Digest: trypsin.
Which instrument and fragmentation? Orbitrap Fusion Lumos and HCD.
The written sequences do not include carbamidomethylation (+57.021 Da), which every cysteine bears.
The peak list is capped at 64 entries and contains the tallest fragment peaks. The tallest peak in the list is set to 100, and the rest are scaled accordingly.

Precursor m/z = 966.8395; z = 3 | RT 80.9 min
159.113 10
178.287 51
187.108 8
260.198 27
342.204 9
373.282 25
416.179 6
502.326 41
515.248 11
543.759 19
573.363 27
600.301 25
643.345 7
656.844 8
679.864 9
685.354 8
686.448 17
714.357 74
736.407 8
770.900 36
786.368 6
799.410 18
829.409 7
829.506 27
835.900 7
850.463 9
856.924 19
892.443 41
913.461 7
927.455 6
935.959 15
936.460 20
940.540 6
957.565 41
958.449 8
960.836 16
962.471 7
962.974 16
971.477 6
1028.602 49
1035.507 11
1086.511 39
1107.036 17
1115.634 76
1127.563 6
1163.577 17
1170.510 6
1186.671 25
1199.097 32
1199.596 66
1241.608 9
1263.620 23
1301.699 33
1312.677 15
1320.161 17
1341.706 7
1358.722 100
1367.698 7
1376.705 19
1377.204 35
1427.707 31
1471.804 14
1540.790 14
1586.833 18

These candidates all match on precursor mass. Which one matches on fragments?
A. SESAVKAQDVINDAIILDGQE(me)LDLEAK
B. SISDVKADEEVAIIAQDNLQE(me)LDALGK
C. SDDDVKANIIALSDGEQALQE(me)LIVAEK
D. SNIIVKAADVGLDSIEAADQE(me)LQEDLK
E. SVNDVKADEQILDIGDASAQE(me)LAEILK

Option E. Count of matched b and y ions: 2 for A, 2 for B, 2 for C, 3 for D and 45 for E.

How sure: highly likely
Ion assignments: 159.113 is a2 | 187.108 is b2 | 260.198 is y2 | 342.204 is int ILD | 373.282 is y3 | 416.179 is b4 | 502.326 is y4 | 515.248 is b5 | 543.759 is b10++ | 573.363 is y5 | 600.301 is b11++ | 643.345 is b6 | 656.844 is b12++ | 679.864 is y13++ | 686.448 is y6 | 714.357 is b13++ | 736.407 is y14++ | 770.900 is b14++ | 799.410 is b15++ | 829.409 is b8 | 829.506 is y7 | 850.463 is y16++ | 856.924 is b16++ | 892.443 is b17++ | 935.959 is b18++ | 936.460 is b18++ iso1 | 940.540 is y8-NH3 | 957.565 is y8 | 958.449 is b9 | 960.836 is parent-H2O+++ | 962.471 is b19-H2O++ | 962.974 is b19-H2O++ iso1 | 971.477 is b19++ | 1028.602 is y9 | 1035.507 is b20++ | 1086.511 is b10 | 1107.036 is b21++ | 1115.634 is y10 | 1163.577 is b22++ | 1186.671 is y11 | 1199.097 is b23++ | 1199.596 is b11 | 1263.620 is b24++ | 1301.699 is y12 | 1312.677 is b12 | 1320.161 is b25++ | 1341.706 is y13-NH3 | 1358.722 is y13 | 1367.698 is b26-H2O++ | 1376.705 is b26++ | 1377.204 is b26++ iso1 | 1427.707 is b13 | 1471.804 is y14 | 1540.790 is b14 | 1586.833 is y15